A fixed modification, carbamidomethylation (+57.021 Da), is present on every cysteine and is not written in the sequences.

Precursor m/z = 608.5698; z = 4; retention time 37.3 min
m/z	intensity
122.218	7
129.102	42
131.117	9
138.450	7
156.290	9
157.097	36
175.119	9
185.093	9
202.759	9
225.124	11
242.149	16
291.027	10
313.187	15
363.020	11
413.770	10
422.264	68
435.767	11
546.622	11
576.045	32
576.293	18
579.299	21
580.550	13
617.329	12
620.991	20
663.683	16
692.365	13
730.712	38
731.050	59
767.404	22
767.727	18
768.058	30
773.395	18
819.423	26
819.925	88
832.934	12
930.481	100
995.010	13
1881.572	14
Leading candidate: IQAMKPMTKEEWDARQSIIR
Conf.: high
Modified residues: none
Formula: C105H175N31O31S2
Calculated monoisotopic mass: 2430.2512 Da
Error: -0.4 ppm
Matched intensity: 38%
Backbone bonds with an ion: 6 of 19
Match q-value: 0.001
Protein match: ADP-ribosylation factor-like protein 6-interacting protein 4 (ARL6IP4, Q66PJ3)
Residues: 166-185
Precursor neutral mass: 2430.250 Da
Labelled peaks:
122.218	7	none
129.102	42	none
131.117	9	none
138.450	7	none
156.290	9	none
157.097	36	none
175.119	9	y1
185.093	9	none
202.759	9	none
225.124	11	b2-NH3
242.149	16	b2
291.027	10	none
313.187	15	b3
363.020	11	none
413.770	10	none
422.264	68	y7++
435.767	11	none
546.622	11	none
576.045	32	none
576.293	18	none
579.299	21	none
580.550	13	none
617.329	12	none
620.991	20	none
663.683	16	none
692.365	13	none
730.712	38	y18+++
731.050	59	y18+++ 13C
767.404	22	none
767.727	18	none
768.058	30	none
773.395	18	y19+++
819.423	26	none
819.925	88	none
832.934	12	none
930.481	100	y15++
995.010	13	none
1881.572	14	none

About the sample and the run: Source species: Homo sapiens. Experimental condition: strain: HAP1; material: cells; genotype: ADO knockout, transfected with JUNB-FLAG plasmid; health: chronic myelogenous leukemia derived cell line; treatment: non-targeting control siRNA; dose: 25 nM siRNA; medium: IMDM; extract: JUNB-FLAG immunoprecipitation (Flag-Trap), Arg-C digest. Instrument: Orbitrap Eclipse (fragmentation by HCD).